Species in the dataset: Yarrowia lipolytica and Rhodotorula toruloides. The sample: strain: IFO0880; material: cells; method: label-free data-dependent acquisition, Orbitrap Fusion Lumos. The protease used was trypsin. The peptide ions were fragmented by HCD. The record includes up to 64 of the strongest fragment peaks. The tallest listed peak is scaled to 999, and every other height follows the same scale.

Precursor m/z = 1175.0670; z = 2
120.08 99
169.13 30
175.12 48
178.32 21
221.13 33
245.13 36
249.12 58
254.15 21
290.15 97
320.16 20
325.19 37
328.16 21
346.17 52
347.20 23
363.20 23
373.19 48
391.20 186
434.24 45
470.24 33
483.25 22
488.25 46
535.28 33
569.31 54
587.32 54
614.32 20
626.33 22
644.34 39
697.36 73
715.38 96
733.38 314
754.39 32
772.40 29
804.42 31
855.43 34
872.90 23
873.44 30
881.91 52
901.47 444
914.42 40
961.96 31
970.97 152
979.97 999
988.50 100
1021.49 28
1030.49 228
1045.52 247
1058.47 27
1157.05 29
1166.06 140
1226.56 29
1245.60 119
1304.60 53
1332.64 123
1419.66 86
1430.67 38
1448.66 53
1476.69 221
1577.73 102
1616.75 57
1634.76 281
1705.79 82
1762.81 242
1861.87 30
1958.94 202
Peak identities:
y1: 175.12
y3: 347.20
y4: 434.24
y5: 535.28
y7: 733.38
y8: 804.42
y9: 901.47
y10: 988.50
y11: 1045.52
y13: 1245.60
y14: 1332.64
y15: 1419.66
y16: 1476.69
y17: 1577.73
y18: 1634.76
y19: 1705.79
y20: 1762.81
y20 2+: 881.91
y21: 1861.87
y22: 1958.94
y22 2+: 979.97
y23 2+: 1030.49
b3: 290.15
b4: 391.20
b5: 488.25
b6: 587.32
b7: 644.34
b8: 715.38
b9: 772.40
b10: 873.44
b15: 1304.60
b17: 1448.66
b19: 1616.75
y20-H2O 2+: 872.90
y22-H2O 2+: 970.97
y23-H2O 2+: 1021.49
b4-H2O: 373.19
b5-H2O: 470.24
b6-H2O: 569.31
b7-H2O: 626.33
b8-H2O: 697.36
b9-H2O: 754.39
b10-H2O: 855.43
a4: 363.20
prec-H2O 2+: 1166.06
int FT-CO: 221.13
int FT: 249.12
int PVG: 254.15
int AFT: 320.16
int PVGA: 325.19
int FTP-H2O: 328.16
int FTP: 346.17
int PVGAGT: 483.25
immonium F: 120.08
Best candidate: AAFTPVGAGTGSSAEGSPAPTTSTAR, very high
Mods: none | Calculated monoisotopic mass: 2348.1244 Da | Intensity explained: 95% | Bonds covered: 20 of 25 | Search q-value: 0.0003 | Protein's organism: Rhodotorula toruloides | Measured neutral mass: 2348.119 Da